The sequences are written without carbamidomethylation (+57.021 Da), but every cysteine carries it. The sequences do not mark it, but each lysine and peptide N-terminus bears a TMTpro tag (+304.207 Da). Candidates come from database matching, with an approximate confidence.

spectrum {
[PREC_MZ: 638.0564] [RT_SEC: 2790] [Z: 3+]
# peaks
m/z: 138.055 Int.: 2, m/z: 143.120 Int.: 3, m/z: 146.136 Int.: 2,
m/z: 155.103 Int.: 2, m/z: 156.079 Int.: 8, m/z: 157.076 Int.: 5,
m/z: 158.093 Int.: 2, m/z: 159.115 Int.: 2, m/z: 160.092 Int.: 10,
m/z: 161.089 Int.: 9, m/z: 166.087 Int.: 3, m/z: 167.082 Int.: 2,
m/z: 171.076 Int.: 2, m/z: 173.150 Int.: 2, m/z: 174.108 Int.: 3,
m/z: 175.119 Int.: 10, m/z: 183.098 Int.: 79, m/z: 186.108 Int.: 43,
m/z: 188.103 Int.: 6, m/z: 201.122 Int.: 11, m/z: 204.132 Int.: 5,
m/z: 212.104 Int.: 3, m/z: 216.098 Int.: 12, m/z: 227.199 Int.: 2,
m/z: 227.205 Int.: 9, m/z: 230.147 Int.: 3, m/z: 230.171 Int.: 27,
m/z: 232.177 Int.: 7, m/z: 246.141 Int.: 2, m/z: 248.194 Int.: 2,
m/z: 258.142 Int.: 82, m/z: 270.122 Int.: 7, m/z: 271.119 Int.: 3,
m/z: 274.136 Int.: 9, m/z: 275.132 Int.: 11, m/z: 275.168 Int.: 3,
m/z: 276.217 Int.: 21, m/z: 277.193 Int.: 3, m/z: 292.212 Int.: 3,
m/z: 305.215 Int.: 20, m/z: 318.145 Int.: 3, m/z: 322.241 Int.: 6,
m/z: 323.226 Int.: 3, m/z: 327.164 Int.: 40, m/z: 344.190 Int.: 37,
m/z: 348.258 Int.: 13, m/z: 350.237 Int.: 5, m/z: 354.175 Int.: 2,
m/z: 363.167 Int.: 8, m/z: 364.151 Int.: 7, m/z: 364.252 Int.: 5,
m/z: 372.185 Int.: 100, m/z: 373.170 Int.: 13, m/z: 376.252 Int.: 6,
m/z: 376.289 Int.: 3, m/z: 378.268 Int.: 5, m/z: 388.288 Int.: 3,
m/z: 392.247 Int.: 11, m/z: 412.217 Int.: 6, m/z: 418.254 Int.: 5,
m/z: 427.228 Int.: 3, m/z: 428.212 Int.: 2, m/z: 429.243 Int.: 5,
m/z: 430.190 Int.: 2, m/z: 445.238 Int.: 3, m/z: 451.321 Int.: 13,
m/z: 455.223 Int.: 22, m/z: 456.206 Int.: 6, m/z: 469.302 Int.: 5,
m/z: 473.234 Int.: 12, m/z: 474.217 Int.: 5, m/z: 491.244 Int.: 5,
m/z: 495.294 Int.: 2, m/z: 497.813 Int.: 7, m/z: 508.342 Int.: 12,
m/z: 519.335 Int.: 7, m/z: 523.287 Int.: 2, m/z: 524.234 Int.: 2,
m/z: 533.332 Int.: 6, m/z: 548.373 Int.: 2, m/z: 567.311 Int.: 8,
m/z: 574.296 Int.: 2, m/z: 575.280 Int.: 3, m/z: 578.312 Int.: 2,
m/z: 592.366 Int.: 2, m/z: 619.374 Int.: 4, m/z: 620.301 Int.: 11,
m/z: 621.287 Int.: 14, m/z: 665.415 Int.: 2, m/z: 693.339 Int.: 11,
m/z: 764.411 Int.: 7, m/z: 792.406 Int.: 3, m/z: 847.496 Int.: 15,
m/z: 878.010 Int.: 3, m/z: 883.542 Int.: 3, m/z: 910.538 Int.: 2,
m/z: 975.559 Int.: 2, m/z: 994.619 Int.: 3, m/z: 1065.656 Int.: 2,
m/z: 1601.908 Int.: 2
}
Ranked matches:
1. KAEGAPNQGK (0.90)
Calculated monoisotopic mass: 1911.1359 Da; Cleavages seen: 5 of 9; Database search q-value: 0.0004; Precursor neutral mass: 1911.147 Da; Order taken from the database: K1-E3, P6-Q8
What each peak is:
- tag ion, 305.215
- y5, 847.496
- y1, 451.321
- y2, 508.342
- b4^2+, 497.813
- b5^2+, 533.332
- b3^2+, 469.302
- y3-NH3, 619.374
- b4, 994.619
- b5, 1065.656
- y7, 975.559

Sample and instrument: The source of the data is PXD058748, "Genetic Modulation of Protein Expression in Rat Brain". Origin (species): Rattus norvegicus. Sample details: material: whole brain. Enzyme: trypsin. Fragment spectra were generated by HCD and measured on Orbitrap Fusion.